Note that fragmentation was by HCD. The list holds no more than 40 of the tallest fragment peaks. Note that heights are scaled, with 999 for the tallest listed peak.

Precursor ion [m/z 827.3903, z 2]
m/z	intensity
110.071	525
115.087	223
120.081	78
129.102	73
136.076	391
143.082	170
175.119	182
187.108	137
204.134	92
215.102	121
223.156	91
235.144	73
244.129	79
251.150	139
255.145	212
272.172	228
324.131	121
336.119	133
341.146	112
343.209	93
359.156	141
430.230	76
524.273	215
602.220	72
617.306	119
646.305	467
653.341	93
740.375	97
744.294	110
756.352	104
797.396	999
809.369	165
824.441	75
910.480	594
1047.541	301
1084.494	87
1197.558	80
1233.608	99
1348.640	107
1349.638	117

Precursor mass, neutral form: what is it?
1652.766 Da; that is (m/z − 1.00728) times 2.

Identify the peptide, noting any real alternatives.
1) (carb)-VYDGEHLGSFYAPR | 99%

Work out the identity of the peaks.
175.119 (y1) | 272.172 (y2) | 343.209 (y3) | 653.341 (y5) | 740.375 (y6) | 797.396 (y7) | 910.480 (y8) | 1047.541 (y9) | 524.273 (y9 2+) | 1233.608 (y11) | 617.306 (y11 2+) | 1348.640 (y12) | 756.352 (y13 2+) | 143.082 (b1) | 744.294 (b6) | 255.145 (y2-NH3) | 115.087 (a1) | 223.156 (int. HL-CO) | 251.150 (int. HL) | 324.131 (int. GEH) | 336.119 (int. YDG) | 110.071 (imm. H) | 120.081 (imm. F) | 136.076 (imm. Y) | 1349.638 (y12 isotope)

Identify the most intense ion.
The signal at m/z 797.396 is annotated y7: the last 7 residues (GSFYAPR), charge 1+.

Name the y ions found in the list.
y1, y2, y3, y5, y6, y7, y8, y9, y11, y12 and y13.

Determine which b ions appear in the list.
b1 and b6.

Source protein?
Thiosulfate sulfurtransferase (TST, Q16762), residues 98 to 111.